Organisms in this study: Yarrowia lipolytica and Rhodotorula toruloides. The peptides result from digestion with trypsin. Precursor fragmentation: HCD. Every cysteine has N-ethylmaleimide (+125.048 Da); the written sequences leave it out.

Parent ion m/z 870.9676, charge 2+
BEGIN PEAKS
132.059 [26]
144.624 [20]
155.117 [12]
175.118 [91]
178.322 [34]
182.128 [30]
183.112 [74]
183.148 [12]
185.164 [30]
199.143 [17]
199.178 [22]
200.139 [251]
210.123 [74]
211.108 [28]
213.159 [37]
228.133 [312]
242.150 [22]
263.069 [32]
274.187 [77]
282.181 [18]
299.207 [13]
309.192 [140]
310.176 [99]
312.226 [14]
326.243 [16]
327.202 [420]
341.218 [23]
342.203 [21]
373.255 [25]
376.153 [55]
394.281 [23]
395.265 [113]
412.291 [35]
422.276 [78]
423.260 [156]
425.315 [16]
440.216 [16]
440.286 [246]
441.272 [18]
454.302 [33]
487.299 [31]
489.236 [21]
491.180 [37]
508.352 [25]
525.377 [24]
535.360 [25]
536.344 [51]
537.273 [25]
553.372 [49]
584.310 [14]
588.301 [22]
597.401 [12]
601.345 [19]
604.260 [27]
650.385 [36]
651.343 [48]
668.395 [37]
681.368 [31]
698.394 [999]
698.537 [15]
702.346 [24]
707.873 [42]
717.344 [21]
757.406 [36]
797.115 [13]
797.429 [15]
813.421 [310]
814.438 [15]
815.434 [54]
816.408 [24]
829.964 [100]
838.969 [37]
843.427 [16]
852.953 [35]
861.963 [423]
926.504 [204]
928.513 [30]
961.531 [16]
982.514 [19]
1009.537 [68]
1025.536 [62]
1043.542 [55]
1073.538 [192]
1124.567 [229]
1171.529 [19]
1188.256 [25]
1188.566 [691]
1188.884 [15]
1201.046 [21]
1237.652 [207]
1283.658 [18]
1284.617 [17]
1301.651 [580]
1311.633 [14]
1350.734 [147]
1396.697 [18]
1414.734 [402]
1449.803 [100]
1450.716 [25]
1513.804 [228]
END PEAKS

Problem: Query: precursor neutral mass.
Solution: Computed: 1739.921 Da. Method: (m/z − 1.00728) × 2.

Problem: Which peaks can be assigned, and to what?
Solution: 175.12 = y1, 274.19 = y2, 373.26 = y3, 487.30 = y4, 601.35 = y5, 698.39 = y6, 813.42 = y7, 926.50 = y8, 1073.54 = y9, 537.27 = y9^2, 1188.57 = y10, 1301.65 = y11, 1414.73 = y12, 707.87 = y12^2, 1513.80 = y13, 757.41 = y13^2, 228.13 = b2, 327.20 = b3, 440.29 = b4, 553.37 = b5, 668.40 = b6, 815.43 = b7, 928.51 = b8, 1043.54 = b9, 584.31 = y5-17, 681.37 = y6-17, 1009.54 = y9-64, 1124.57 = y10-64, 1171.53 = y10-17, 1237.65 = y11-64, 1284.62 = y11-17, 1350.73 = y12-64, 1449.80 = y13-64, 210.12 = b2-18, 211.11 = b2-17, 309.19 = b3-18, 310.18 = b3-17, 422.28 = b4-18, 423.26 = b4-17, 535.36 = b5-18, 536.34 = b5-17, 650.39 = b6-18, 797.43 = b7-18, 1025.54 = b9-18, 1450.72 = b13-17, 200.14 = a2, 299.21 = a3, 412.29 = a4, 525.38 = a5, 838.97 = parent-64^2, 861.96 = parent-18^2, 185.16 = int(VI-28), 199.14 = int(VV), 213.16 = int(VI), 263.07 = int(DM(ox)), 312.23 = int(VVI), 326.24 = int(VII), 342.20 = int(IID), 376.15 = int(IDM(ox)), 440.22 = int(LDPN), 441.27 = int(VIID), 489.24 = int(IIDM(ox)), 491.18 = int(DM(ox)LD)

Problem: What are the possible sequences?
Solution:
* QVVIIDM(ox)LDPNNVVR, 99%

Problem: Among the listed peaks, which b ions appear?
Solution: b2, b3, b4, b5, b6, b7, b8 and b9.

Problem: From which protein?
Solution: Clathrin heavy chain (FGENESH: predicted gene_5.177, A0A0K3CHW1, Rhodotorula toruloides), residues 48 to 62 (other genes whose proteins hold it: 2).